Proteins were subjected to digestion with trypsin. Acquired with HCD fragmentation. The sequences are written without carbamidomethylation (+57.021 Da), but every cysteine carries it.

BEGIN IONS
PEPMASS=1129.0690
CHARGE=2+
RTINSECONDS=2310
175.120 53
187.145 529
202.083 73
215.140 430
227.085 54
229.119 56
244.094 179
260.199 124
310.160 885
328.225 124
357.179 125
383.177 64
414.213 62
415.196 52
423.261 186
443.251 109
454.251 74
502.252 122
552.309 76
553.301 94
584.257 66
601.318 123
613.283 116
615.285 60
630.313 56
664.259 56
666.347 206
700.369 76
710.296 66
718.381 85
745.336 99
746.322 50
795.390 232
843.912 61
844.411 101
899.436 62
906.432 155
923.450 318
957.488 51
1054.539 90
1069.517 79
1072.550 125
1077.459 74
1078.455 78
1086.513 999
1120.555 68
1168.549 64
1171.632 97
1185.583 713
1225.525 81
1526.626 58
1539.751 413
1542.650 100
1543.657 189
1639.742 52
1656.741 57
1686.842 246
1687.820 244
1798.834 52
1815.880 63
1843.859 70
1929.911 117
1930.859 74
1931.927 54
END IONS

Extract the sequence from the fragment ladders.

From precursor m/z 1129.0690 and charge 2+, the neutral mass comes to 2256.123 Da.

Take water plus a proton (19.018) as the start and read the y series from the C-terminus:
y2 260.199: +241.181 = tentatively K + L/I, order unknown
y3 423.261: +163.062 = Y
y4 552.309: +129.048 = E
y5 666.347: +114.038 = N
y6 795.390: +129.043 = E
y7 923.450: +128.060 = Q
y8 1086.513: +163.063 = Y
y9 1185.583: +99.070 = V
y10 1539.751: +354.168 = K(+226.08)
y(n) 1929.911: +390.160 = a stretch that the mass alone does not identify
Gap between the last y ion and the whole peptide (MH+): 327.22 = a stretch that the mass alone does not identify

From a start of one proton (1.007), the b ions read from the N-terminal end:
b2 215.140: +214.133 = tentatively L/I + T, order unknown
b3 328.225: +113.085 = L/I
b4 443.251: +115.026 = D
b6 718.381: +275.130 = tentatively F + Q, or K + M(+15.99), order unknown
b7 1072.550: +354.169 = K(+226.08)
b8 1171.632: +99.082 = V

Putting the steps together: {214.133}LD{275.130}K[+226.0776]VYQENEY{241.181}. This is not a full sequence. Mass does not tell L from I, so L stands for either.

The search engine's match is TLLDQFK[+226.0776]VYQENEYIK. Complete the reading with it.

214.133 = TL (calculated 214.132)
275.130 = QF (calculated 275.127)
241.181 = IK (calculated 241.179)
Whole peptide: calculated 2256.114 Da, measured 2256.123.

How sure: highly likely, 90%
Marked peaks: 1086.513: y8; 1185.583: y9; 187.145: a2; 215.140: b2; 1539.751: y10; 923.450: y7; 1687.820: b12-H2O; 795.390: y6; 666.347: y5; 423.261: y3; 244.094: int DQ; 906.432: y7-NH3; 357.179: int LDQ; 1072.550: b7; 328.225: b3; 260.199: y2; 601.318: int FK[+226.0776]V; 502.252: int FK[+226.0776]; 1929.911: y13; 443.251: b4; 844.411: b12-H2O^2; 745.336: int DQFK[+226.0776]; 1171.632: b8; 553.301: b5-H2O; 1054.539: b7-H2O; 718.381: b6; 552.309: y4; 700.369: b6-H2O; 454.251: int K[+226.0776]V; 1120.555: precursor-NH3^2; 1168.549: y9-NH3; 899.436: y12-NH3^2; 843.912: y11^2; 229.119: int LD; 630.313: int QFK[+226.0776]